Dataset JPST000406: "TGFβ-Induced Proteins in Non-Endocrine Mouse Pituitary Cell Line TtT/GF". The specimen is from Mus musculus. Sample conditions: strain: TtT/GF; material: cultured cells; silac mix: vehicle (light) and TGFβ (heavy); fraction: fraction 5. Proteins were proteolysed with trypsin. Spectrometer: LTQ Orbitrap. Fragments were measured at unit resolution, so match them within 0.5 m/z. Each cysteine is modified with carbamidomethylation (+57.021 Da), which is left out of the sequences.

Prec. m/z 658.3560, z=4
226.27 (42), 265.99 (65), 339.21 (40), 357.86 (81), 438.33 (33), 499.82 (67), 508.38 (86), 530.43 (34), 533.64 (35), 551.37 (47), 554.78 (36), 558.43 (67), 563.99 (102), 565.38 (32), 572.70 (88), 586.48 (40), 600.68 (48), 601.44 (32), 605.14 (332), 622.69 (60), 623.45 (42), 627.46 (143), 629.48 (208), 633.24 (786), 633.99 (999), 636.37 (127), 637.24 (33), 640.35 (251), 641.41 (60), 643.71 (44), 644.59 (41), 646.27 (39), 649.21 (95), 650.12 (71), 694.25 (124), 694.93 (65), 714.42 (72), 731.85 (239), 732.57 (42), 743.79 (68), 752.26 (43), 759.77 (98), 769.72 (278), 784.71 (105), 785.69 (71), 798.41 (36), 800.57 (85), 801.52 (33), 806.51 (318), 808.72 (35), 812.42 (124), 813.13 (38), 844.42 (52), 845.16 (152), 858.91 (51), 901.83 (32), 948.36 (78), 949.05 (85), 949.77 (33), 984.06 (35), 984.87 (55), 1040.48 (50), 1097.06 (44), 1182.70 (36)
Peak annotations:
y6++: 357.86
b4: 438.33
y8++: 508.38
y4: 530.43
b5: 551.37
y9++: 572.70
y5: 627.46
a6: 636.37
y17+++: 694.25
y11++: 694.93
y6: 714.42
y18+++: 731.85
y12++: 759.77
y19+++: 769.72
b20+++: 784.71
b14++: 808.72
y7-NH3 or y20+++: 812.42
y16++: 984.06
y17++: 1040.48
y18++: 1097.06
Best candidate: VPQLLIAPFK[Label:13C(6)]EEDEWDSPHIVR[Label:13C(6)]
ID confidence: 0.99
Mods: a heavy SILAC label on K10 and a heavy SILAC label on R22 | Calculated mass: 2629.3943 Da | Bond coverage: 12 of 21 | Protein match: Prolyl 4-hydroxylase subunit alpha-2 (P4ha2, Q60716) | Position in protein: 321-342 | Precursor neutral mass: 2629.395 Da | Order not shown by the fragments: V1-Q3, A7-K10, E12-D13, W15-D16, H19-I20, V21-R22